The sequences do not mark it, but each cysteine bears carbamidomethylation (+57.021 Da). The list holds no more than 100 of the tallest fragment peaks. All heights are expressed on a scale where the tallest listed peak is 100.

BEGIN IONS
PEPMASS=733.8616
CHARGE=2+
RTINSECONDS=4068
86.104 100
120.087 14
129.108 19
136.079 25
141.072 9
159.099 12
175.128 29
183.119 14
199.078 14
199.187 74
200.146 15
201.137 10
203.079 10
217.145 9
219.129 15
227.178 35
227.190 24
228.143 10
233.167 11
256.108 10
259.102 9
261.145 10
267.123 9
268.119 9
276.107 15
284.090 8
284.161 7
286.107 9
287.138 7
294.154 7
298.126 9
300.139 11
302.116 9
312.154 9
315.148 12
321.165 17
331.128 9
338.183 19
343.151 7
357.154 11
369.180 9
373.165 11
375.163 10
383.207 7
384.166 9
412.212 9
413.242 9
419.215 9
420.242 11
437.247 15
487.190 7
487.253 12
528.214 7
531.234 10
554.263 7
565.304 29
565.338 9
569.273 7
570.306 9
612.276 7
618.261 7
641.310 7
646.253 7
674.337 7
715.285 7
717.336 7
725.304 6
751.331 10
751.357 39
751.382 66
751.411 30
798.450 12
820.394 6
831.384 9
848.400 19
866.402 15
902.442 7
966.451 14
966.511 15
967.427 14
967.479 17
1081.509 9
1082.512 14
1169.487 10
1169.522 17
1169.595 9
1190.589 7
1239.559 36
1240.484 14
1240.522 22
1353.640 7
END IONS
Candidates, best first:
1) LLASDTN[Deamidated]WQVYR, probability 0.98
Chemical formula: C66H99N17O21 | Calculated mass: 1465.7201 Da | Precursor mass error: -7.8 ppm | Share of listed intensity explained: 27% | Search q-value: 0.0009 | Measured neutral mass: 1465.709 Da | Stretches of unproven order: Y11-R12
Fragment ions:
- a2, 199.187
- y5, 751.382
- b2, 227.178
- y4, 565.304
- y10, 1240.522
- y2, 338.183
- y2-NH3, 321.165
- y7, 967.479
- y9, 1169.522
- y3, 437.247
- y6, 866.402
- y8, 1082.512
- b8, 902.442
- y10-NH3++, 612.276
- y11, 1353.640

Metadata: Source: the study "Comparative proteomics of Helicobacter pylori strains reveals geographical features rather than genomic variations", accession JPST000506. Conditions of this sample: organism: Helicobacter pylori. Proteolysis was carried out with trypsin.